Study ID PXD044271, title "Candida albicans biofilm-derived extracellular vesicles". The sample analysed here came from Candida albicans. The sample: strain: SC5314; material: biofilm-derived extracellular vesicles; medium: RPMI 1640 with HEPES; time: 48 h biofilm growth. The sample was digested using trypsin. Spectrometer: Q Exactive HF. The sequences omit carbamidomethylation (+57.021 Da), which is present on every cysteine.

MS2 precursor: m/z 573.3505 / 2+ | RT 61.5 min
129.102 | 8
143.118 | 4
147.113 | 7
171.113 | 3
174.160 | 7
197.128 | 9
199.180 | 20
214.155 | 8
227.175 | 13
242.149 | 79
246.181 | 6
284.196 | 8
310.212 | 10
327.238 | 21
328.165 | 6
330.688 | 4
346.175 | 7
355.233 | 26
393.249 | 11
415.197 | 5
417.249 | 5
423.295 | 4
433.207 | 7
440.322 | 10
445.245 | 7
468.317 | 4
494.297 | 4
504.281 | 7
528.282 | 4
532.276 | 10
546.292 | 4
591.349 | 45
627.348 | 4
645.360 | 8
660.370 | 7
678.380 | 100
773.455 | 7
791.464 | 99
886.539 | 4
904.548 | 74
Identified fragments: 678.38 = y6 | 791.46 = y7 | 242.15 = b3 | 904.55 = y8 | 591.35 = y5 | 355.23 = b4 | 327.24 = a4 | 199.18 = int IL-CO | 227.18 = int IL | 393.25 = y3 | 440.32 = a5 | 214.16 = a3 | 284.20 = int GIL | 129.10 = y1-H2O | 346.18 = int PTF | 445.25 = int PTFV | 433.21 = int SPTF | 660.37 = y6-H2O | 773.46 = y7-H2O | 147.11 = y1 | 328.17 = int PTF-H2O | 246.18 = y2 | 468.32 = b5 | 494.30 = y4 | 330.69 = y6-H2O^2 | 143.12 = int GI-CO | 886.54 = y8-H2O | 171.11 = int GI
Best hit: AGILLSPTFVK [99%]
Mods: none
Formula: C55H92N12O14
Calculated monoisotopic mass: 1144.6856 Da
Explained intensity: 89%
Bonds covered: 8 of 10
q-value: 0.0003
Protein match: Glyceraldehyde-3-phosphate dehydrogenase (TDH3, Q5ADM7)
Organism: Candida albicans
Neutral mass: 1144.686 Da
Order not fixed by the main ion series: A1-I3